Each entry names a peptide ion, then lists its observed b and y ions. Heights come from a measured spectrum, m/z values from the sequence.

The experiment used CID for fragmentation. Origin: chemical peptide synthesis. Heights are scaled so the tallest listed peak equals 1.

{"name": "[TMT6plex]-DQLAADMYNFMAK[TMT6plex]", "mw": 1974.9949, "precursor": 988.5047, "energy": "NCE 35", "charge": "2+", "mz_values": [843.441,1133.568,657.377,473.256,586.340,345.197,376.276,728.414,447.313,578.353,839.465,725.422,1248.595,1319.633,1390.670,974.481,1002.528,1137.545,1251.588,1398.656,1503.754,1529.697,1600.734,1631.812], "intensity_values": [1.00,0.47,0.38,0.37,0.36,0.24,0.24,0.24,0.22,0.20,0.18,0.16,0.16,0.15,0.13,0.12,0.12,0.10,0.10,0.07,0.05,0.04,0.04,0.03], "ion": ["b6","y7","b4","b2","b3","b1","y1","b5","y2","y3","y5","y4","y8","y9","y10","b7","y6","b8","b9","b10","y11","b11","b12","y12"]}

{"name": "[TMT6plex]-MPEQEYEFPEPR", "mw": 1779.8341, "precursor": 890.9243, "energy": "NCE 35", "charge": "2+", "mz_values": [1420.638,645.336,1136.513,1509.677,361.211,1283.582,272.172,937.441,844.407,1194.543,587.306,498.267,1007.471,715.365,1066.484,710.823,774.378,1323.585,1606.730,1380.634], "intensity_values": [1.00,0.50,0.47,0.45,0.34,0.23,0.21,0.20,0.19,0.13,0.12,0.10,0.08,0.06,0.05,0.04,0.04,0.03,0.02,0.01], "ion": ["y11","y5","b7","b10","b1","b8","y2","y7","b5","y9","b3","y4","b6","b4","y8","y11^2+","y6","y10","b11","b9"]}

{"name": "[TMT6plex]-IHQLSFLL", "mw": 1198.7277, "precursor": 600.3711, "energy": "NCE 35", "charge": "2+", "mz_values": [534.824,478.282,479.286,404.748,361.232,721.456,955.556,480.313,808.488,245.186,343.254,429.248,857.488,608.372,720.429,392.254], "intensity_values": [1.00,0.65,0.24,0.17,0.16,0.11,0.11,0.07,0.06,0.05,0.05,0.04,0.04,0.02,0.02,0.01], "ion": ["b7^2+","b6^2+","y4","b5^2+","b4^2+","b4","b6","b2","b5","y2","b1","y7^2+","y7","b3","y6","y3"]}

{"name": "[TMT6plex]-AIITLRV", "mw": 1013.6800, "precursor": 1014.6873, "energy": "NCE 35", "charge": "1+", "mz_values": [527.375,414.291,628.423,741.507,897.608,301.207,714.487,387.271,601.403,488.319], "intensity_values": [1.00,0.90,0.79,0.61,0.44,0.26,0.17,0.14,0.09,0.06], "ion": ["b3","b2","b4","b5","b6","b1","y6","y3","y5","y4"]}

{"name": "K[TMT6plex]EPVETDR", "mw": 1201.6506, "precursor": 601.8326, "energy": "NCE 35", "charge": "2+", "mz_values": [487.308,716.357,1028.546,812.472,391.194,683.429,584.361,175.119,520.236,913.519,406.739,290.146,457.263,514.777,845.400,342.218], "intensity_values": [1.00,0.70,0.67,0.41,0.29,0.21,0.19,0.13,0.04,0.04,0.03,0.02,0.02,0.02,0.02,0.01], "ion": ["b2","y6","b7","b5","y3","b4","b3","y1","y4","b6","b5^2+","y2","b6^2+","b7^2+","y7","b4^2+"]}

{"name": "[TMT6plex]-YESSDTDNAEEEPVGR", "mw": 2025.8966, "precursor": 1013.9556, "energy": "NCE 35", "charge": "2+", "mz_values": [811.367,1216.544,1027.442,1000.469,428.262,1599.650,522.276,1470.607,557.304,1505.635,686.347,1341.564,393.234,1141.485,1212.522,609.308,886.427,1418.603,1634.678,696.340,912.415,1115.496,1331.571,815.389,1852.792,558.252,1795.771], "intensity_values": [1.00,0.82,0.71,0.56,0.45,0.33,0.30,0.26,0.24,0.24,0.23,0.22,0.14,0.13,0.12,0.11,0.11,0.09,0.09,0.08,0.08,0.08,0.08,0.06,0.05,0.04,0.02], "ion": ["b5","y11","b7","y9","y4","b12","b2","b11","y5","y14","y6","b10","b1","b8","b9","b3","y8","y13","y15","b4","b6","y10","y12","y7","b15","y10^2+","b14"]}

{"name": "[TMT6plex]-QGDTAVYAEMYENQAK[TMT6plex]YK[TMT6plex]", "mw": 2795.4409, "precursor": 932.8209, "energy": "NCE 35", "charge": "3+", "mz_values": [1134.093,530.277,801.430,702.362,376.276,1095.693,1129.562,1211.094,605.371,816.945,896.597,539.339,967.634,998.516,1164.573,751.424,964.494,881.466,1035.531,1220.117,1295.614,631.325,916.984,358.229,1209.736,669.893,548.350,1048.050,1083.569,1338.778,1501.842,1191.606,1587.720,484.321,415.250,448.802,1458.677,1701.763,1632.882,1761.925,1832.962,1996.025], "intensity_values": [1.00,0.66,0.62,0.52,0.51,0.48,0.44,0.39,0.34,0.34,0.34,0.33,0.31,0.29,0.29,0.26,0.26,0.25,0.23,0.20,0.18,0.16,0.16,0.15,0.15,0.13,0.11,0.11,0.11,0.10,0.10,0.08,0.08,0.07,0.05,0.05,0.05,0.05,0.03,0.03,0.02,0.02], "ion": ["y15^2+","b3","b6","b5","y1","y5","b16^2+","b17^2+","y6^2+","y9^2+","y3","y2","y4","y12^2+","b9","y8^2+","b7","y10^2+","b8","y17^2+","b10","b4","y11^2+","b1","y6","y7^2+","y5^2+","y13^2+","y14^2+","y7","y8","y16^2+","b12","y4^2+","b2","y3^2+","b11","b13","y9","y10","y11","y12"]}

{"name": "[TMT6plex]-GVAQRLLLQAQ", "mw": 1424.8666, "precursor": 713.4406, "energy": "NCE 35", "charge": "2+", "mz_values": [604.887,640.406,540.858,1080.709,484.316,1040.621,967.625,386.260,1208.768,1279.805,427.774,457.297,585.356,741.457,969.584,287.192,371.232,841.525,854.541,1139.690,685.424,218.114,459.256], "intensity_values": [1.00,0.71,0.14,0.13,0.11,0.11,0.10,0.07,0.07,0.05,0.04,0.04,0.04,0.04,0.04,0.03,0.03,0.03,0.03,0.03,0.02,0.01,0.01], "ion": ["b9^2+","b10^2+","b8^2+","b8","b7^2+","y9","b7","b2","b9","b10","b6^2+","b3","b4","b5","y8","b1","b5^2+","y7","b6","y10","y6","y2","y4"]}

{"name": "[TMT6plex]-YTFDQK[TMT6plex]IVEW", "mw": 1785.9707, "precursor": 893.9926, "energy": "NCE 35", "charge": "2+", "mz_values": [791.948,727.426,756.377,677.892,1031.609,621.350,884.435,1394.752,393.234,1146.636,1293.704,494.281,641.350,903.550,1241.693,1354.777], "intensity_values": [1.00,0.56,0.49,0.42,0.27,0.17,0.11,0.07,0.05,0.04,0.04,0.03,0.03,0.02,0.02,0.02], "ion": ["b9^2+","b8^2+","b4","b7^2+","y6","b6^2+","b5","y9","b1","y7","y8","b2","b3","y5","b6","b7"]}